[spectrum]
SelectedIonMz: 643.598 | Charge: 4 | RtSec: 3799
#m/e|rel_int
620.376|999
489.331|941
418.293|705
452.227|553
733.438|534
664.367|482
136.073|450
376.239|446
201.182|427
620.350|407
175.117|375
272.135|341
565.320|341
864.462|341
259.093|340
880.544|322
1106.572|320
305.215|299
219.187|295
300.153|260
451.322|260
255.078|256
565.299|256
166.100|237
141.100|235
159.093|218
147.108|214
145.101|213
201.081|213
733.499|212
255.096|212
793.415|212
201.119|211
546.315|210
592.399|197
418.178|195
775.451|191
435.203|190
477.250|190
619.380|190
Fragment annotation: 620.376 = b3 | 489.331 = b2 | 418.293 = b1 | 452.227 = y3 | 664.367 = y5 | 136.073 = Y immonium | 175.117 = y1 | 272.135 = y2-NH3 | 565.320 = y4 | 864.462 = y7 | 880.544 = b5 | 1106.572 = y9 | 300.153 = AEV internal | 793.415 = y6 | 435.203 = y3-NH3
Top hit: [iTRAQ8plex]-LAMLFEQAGTVEIAEVIYNR 99%
Modifications: an iTRAQ 8-plex tag on the N-terminus
Calculated mass: 2570.3721 Da
Intensity explained: 51%
Bond coverage: 11 of 19
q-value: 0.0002
Precursor neutral mass: 2570.363 Da

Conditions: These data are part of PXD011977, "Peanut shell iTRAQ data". The sample was sourced from Arachis hypogaea. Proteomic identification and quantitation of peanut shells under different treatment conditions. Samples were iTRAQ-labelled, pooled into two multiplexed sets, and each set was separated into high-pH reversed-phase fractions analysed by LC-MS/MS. The sample: run type: fraction series; material: shell; extract: high-pH reversed-phase peptide fraction; itraq channels: mixed treatment conditions. Protein digestion was performed with trypsin. Acquisition instrument: TripleTOF 5600.